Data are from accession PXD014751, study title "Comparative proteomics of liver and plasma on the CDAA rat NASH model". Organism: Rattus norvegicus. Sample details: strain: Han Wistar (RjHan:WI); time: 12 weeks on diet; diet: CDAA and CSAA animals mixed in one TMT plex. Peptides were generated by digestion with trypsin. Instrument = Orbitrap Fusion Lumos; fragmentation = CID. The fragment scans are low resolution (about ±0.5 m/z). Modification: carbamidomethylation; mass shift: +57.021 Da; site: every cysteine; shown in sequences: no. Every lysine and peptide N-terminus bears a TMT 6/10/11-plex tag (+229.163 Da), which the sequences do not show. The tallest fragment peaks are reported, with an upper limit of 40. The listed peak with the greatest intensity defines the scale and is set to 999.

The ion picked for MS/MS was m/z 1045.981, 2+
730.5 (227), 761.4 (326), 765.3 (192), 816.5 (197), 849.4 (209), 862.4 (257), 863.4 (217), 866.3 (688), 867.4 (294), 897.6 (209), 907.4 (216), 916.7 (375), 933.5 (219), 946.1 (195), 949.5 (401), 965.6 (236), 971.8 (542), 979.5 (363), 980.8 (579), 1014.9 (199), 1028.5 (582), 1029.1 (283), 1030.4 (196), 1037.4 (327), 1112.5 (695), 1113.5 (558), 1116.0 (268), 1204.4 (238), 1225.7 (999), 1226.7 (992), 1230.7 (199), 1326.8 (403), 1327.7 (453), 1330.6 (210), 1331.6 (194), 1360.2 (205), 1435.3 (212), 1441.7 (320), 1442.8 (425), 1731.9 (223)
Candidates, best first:
1. GTNCVTSYLTDCETQL: fairly confident
PTMs: only the fixed ones
Formula: C83[13C]4H140N21[15N]O33S2
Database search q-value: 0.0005
Species: Rattus norvegicus
Observed mass: 2089.947 Da
Residues whose order the peaks leave open: G1-V5, C12-L16
Peak labels:
ion	m/z
y6	765.3
y7 +T	866.3
y8 +L	979.5
y11 +TSY	1330.6
b5	761.4
b6 +T	862.4
b7 +S	949.5
b8 +Y	1112.5
b9 +L	1225.7
b10 +T	1326.8
b11 +D	1441.7
y7-NH3	849.4
parent-H2O^2+	1037.4
y7 M+1	867.4
b8 M+1	1113.5
y11 M+1	1331.6